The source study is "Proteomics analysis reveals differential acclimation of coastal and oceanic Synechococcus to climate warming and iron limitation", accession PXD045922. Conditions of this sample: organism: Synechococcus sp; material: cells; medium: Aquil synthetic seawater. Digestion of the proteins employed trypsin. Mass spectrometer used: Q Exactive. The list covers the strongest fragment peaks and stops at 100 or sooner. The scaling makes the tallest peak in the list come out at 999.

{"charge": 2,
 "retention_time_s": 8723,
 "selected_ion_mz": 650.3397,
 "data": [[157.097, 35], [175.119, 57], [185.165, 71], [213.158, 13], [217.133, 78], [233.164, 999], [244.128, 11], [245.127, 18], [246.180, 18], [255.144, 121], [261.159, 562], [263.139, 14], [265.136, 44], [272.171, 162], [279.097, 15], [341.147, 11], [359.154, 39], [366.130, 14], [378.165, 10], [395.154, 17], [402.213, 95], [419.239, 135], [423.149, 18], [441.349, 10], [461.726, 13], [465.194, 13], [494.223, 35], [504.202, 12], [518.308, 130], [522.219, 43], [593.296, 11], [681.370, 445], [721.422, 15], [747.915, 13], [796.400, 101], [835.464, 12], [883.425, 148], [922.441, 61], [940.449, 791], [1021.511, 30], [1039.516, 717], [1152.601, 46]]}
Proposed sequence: FLVGSDYVFPR
Confidence: 99%
Molecular formula: C63H90N14O16
Error: -0.8 ppm
Peptide ends: one end was not made by the enzyme
Annotation:
ion	m/z
int. VG	157.097
y1	175.119
int. LV-CO	185.165
int. LV	213.158
int. FP-CO	217.133
a2	233.164
int. VGS	244.128
int. FP	245.127
y2-NH3	255.144
b2	261.159
int. YV	263.139
y2	272.171
int. DY	279.097
int. VGSD	359.154
int. SDY	366.130
int. DYV	378.165
y3-NH3	402.213
y3	419.239
int. GSDY	423.149
y8-H2O++	461.726
int. SDYV	465.194
y4	518.308
y5	681.370
y6	796.400
y7	883.425
y8-H2O	922.441
y8	940.449
y9-H2O	1021.511
y9	1039.516
y10	1152.601